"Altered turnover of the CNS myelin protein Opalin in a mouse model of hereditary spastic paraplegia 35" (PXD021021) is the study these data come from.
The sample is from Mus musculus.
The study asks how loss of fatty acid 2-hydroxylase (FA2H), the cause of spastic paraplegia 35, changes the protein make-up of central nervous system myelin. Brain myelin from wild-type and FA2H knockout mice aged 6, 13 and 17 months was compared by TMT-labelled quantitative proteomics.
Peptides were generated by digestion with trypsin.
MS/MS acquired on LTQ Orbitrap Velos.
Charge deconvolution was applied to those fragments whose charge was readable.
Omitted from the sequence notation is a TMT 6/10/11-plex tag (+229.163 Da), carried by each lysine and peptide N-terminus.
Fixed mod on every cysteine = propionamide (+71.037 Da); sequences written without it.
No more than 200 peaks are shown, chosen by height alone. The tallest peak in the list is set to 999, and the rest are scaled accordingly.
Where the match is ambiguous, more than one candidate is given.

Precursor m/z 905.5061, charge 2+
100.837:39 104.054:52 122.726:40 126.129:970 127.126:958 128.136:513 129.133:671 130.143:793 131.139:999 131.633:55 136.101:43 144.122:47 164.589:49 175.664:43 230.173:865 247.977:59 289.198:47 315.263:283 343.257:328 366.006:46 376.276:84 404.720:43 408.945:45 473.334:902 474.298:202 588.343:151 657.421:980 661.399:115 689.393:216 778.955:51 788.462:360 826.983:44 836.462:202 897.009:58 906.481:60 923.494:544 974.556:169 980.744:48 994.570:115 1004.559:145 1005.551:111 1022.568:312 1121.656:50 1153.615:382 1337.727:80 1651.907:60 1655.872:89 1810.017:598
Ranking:
1. IMNTFSVMPSPK, probability 0.99
PTMs: only the fixed ones | Calculated mass: 1808.9934 Da | Explained intensity: 91% | Residues whose order the peaks leave open: P9-S10
Peak assignments: Imm-M (104.054) | reporter (126.129) | reporter (127.126) | reporter (128.136) | reporter (129.133) | reporter (130.143) | reporter (131.139) | tag ion (230.173) | a1 (315.263) | b1 (343.257) | y1 (376.276) | y2 (473.334) | b2 (474.298) | b3 (588.343) | y4 (657.421) | a4 (661.399) | b4 (689.393) | y5 (788.462) | b5 (836.462) | prec-NH3 2+ (897.009) | b6 (923.494) | y7 (974.556) | a7 (994.570) | b7-H2O (1004.559) | b7 (1022.568) | b8 (1153.615) | prec (1810.017)